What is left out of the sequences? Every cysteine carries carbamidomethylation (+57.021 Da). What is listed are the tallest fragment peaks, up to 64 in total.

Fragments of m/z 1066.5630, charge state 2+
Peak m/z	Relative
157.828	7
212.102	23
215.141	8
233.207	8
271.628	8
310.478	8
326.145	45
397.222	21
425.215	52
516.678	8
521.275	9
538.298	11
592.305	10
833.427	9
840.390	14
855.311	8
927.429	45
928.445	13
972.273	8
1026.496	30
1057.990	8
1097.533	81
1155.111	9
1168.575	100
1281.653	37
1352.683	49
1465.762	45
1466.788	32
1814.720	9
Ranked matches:
1. EIPNNVLALAAVSYLCSQR(+14.02) - very weak, 35%
Neutral mass: 2131.111 Da
Assigned peaks:
mz,ion
212.102,internal PN
215.141,a2+
326.145,internal PNN
425.215,internal PNNV
538.298,internal PNNVL
840.390,y6+
927.429,y7+
1026.496,y8+
1097.533,y9+
1168.575,y10+
1281.653,y11+
1352.683,y12+
1465.762,y13+

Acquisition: Species of origin: Trypanosoma brucei. Recorded for this sample: material: cells; time: bloodstream form. Protease: trypsin. Acquired on Q Exactive. Multiply charged fragments may be listed at their singly charged m/z, since the data were charge-deconvoluted.